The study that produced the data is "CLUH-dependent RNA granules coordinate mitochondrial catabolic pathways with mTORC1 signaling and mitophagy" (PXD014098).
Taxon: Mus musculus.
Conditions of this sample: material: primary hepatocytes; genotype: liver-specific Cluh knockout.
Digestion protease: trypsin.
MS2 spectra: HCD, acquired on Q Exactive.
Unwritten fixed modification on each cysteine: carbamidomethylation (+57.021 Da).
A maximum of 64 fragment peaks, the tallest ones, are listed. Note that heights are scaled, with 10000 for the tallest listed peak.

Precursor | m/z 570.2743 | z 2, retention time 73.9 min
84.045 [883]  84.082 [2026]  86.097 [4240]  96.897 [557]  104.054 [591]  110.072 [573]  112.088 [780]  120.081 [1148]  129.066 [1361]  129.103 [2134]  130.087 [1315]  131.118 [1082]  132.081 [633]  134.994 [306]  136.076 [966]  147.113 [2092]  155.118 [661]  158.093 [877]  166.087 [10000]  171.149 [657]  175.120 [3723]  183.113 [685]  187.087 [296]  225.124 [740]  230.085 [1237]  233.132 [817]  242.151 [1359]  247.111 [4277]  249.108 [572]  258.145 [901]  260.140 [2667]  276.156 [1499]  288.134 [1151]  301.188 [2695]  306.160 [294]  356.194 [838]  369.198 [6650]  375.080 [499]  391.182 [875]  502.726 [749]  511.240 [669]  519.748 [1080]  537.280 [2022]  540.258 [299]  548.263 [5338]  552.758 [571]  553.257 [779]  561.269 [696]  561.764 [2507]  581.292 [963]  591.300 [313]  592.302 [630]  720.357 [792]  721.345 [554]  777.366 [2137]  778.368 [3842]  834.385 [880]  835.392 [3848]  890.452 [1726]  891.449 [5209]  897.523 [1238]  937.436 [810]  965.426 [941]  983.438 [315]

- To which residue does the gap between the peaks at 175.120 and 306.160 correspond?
  For a gap of 131.040, the match is methionine (M), with residue mass 131.040.

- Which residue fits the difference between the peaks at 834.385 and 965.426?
  The peaks are 131.041 apart, matching methionine (M) with residue mass 131.040.

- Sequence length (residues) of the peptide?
  Peptide length = 8 residues.

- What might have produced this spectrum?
  TWDRFQMR
Estimated confidence: 99%

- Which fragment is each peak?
  y1 175.120
y2 306.160
y4 581.292
y5^2 369.198
y7^2 519.748
b2 288.134
b6 834.385
b7 965.426
y1-NH3 158.093
y5-NH3 720.357
y6-NH3 835.392
y7-NH3^2 511.240
a2 260.140
a7 937.436
prec-H2O^2 561.269
prec-NH3^2 561.764
Imm-Q-NH3 84.045
Imm-M 104.054
Imm-R-NH3 112.088
Imm-F 120.081
Further peaks fit a co-eluting peptide: VM[Oxidation]IGESIDEK (2+, m/z 568.78): y1 147.113, b2 247.111, y2 276.156, y3 391.182, y5 591.300, y7 777.366, y8 890.452